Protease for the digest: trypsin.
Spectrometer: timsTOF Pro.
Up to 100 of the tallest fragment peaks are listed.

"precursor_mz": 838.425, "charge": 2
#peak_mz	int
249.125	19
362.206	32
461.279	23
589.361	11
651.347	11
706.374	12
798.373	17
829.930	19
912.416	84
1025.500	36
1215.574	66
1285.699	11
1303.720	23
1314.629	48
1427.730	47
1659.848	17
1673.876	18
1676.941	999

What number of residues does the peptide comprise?
The peptide has 13 residues.

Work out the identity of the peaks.
912.416 -> y7, 1215.574 -> y9, 1314.629 -> y10, 1427.730 -> y11, 1025.500 -> y8, 362.206 -> b3, 461.279 -> b4, 249.125 -> b2, 798.373 -> y6, 651.347 -> b5

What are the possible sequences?
TFLVW(+3.99)INEEDHLR 0.90

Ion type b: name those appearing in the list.
b2, b3, b4 and b5.

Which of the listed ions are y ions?
y6, y7, y8, y9, y10 and y11.

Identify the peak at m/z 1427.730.
You are looking at y11 at m/z 1427.730, which corresponds to the last 11 residues (LVWINEEDHLR), charge 1+.